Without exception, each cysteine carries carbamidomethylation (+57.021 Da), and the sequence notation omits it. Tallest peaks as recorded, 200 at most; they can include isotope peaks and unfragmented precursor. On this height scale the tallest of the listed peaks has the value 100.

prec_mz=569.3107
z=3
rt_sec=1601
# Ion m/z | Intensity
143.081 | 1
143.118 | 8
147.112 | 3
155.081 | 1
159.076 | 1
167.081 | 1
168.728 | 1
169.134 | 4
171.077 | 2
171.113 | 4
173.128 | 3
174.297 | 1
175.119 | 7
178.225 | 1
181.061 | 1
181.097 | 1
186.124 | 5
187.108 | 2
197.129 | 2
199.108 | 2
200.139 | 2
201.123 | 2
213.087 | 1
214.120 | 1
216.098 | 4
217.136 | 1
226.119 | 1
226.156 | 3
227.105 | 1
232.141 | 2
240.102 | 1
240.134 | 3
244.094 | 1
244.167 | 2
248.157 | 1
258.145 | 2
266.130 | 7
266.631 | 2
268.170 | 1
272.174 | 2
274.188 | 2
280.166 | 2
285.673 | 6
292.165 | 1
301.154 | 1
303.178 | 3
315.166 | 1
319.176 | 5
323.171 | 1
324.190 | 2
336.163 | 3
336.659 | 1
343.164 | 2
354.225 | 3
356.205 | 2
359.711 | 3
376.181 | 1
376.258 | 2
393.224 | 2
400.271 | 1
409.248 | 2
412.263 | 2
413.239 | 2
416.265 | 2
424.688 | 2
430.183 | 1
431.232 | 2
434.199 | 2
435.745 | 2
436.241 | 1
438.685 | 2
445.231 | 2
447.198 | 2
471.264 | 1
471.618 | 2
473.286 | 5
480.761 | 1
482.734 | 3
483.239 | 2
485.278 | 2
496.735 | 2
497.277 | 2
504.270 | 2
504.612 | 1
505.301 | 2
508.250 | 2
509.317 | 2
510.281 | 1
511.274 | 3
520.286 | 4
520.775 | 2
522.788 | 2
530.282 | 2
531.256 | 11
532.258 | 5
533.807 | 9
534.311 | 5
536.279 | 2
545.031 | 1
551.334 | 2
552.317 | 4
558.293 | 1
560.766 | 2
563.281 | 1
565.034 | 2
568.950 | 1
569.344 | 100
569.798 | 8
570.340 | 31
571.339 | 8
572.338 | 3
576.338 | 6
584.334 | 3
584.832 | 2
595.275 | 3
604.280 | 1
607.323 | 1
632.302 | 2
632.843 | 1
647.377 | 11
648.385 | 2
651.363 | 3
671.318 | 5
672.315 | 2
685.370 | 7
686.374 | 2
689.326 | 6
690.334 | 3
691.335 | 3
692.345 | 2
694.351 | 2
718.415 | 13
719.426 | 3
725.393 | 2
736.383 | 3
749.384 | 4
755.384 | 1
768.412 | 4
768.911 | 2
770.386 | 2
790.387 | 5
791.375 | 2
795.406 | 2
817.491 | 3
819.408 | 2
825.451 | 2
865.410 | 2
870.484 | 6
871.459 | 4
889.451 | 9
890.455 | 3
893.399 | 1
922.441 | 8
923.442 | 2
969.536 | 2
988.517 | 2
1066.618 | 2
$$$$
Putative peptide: GLSM[Oxidation]AKEGVVAAAEKTK, almost certain, 99%
PTMs: oxidation on M4
Monoisotopic mass: 1704.9080 Da
Intensity explained: 18%
Cleavages seen: 10 of 16
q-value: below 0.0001
Organism: Mus musculus
Marked peaks: 718.415 is y(7); 647.377 is y(6); 889.451 is b(9); 143.118 is a(2); 576.338 is y(5); 790.387 is b(8); 768.412 is y(15)^2; 171.113 is b(2); 240.134 is b(3)-H2O; 890.455 is b(9) iso1; 147.112 is y(1); 817.491 is y(8); 359.711 is y(7)^2; 768.911 is y(15)^2 iso1; 258.145 is b(3); 530.282 is b(11)^2; 648.385 is y(6) iso1; 409.248 is y(8)^2; 505.301 is y(4); 376.258 is y(3); 988.517 is b(10); 445.231 is b(9)^2; 825.451 is b(9)-CH4SO; 324.190 is y(6)^2; 343.164 is int(AAAE); 214.120 is int(AAA); 315.166 is int(KEG)

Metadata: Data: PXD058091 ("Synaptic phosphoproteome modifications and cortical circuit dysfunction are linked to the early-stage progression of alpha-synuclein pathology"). Sample origin: Mus musculus. Experimental condition: strain: C57; material: sensorimotor cortex homogenate; treatment: alpha-synuclein preformed fibrils; time: 3 months post-injection; extract: phosphopeptide enrichment (PolyMAC). Proteolysis was carried out with trypsin. Instrument: Orbitrap Fusion Lumos, HCD.